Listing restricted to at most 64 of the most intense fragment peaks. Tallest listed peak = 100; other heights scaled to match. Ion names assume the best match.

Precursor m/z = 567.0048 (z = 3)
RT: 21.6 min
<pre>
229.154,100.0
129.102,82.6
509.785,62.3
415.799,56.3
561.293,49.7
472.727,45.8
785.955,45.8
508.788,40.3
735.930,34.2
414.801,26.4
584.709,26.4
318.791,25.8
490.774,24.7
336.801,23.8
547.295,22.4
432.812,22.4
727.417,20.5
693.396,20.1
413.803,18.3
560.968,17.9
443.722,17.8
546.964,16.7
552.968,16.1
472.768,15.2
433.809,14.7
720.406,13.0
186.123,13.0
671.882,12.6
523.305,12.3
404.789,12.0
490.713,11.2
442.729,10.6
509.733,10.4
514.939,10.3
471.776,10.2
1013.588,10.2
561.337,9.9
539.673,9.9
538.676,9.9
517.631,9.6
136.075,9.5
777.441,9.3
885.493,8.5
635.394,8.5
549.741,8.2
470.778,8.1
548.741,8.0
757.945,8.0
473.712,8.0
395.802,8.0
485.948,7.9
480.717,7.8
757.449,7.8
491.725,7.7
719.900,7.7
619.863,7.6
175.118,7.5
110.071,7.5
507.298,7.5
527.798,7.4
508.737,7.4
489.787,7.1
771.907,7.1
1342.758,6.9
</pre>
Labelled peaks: 229.154 = y2+ | 527.798 = y9++ | 619.863 = y11++ | 693.396 = y12++ | 757.449 = y13++ | 785.955 = y14++ | 186.123 = b2+ | 1013.588 = b9+ | 507.298 = b9++ | 635.394 = b11++ | 735.930 = b13++ | 777.441 = y14-NH3++ | 727.417 = b13-NH3++ | 757.945 = y13++ isotope
Best match: KGKFAIRPDKKSNPI - 0.99
Precursor error: -0.9 ppm
Matched intensity: 25%
Bonds covered: 8 of 14
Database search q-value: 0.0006
Protein: NADH-cytochrome b5 reductase 3 (CYB5R3, P00387)
Protein positions: 154-168
Observed mass: 1697.993 Da
Order not fixed by the main ion series: A5-I6, R7-D9, S12-N13, P14-I15

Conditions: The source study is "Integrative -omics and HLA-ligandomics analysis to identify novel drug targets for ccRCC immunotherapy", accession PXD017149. Species of origin: Homo sapiens. The sample: material: tumor tissue; clinical group: clear cell renal cell carcinoma; extract: HLA class II peptides (Tü39 and L243 immunoprecipitation). Which protease was used? None; the peptides were measured undigested. Instrument = LTQ Orbitrap; fragmentation = HCD.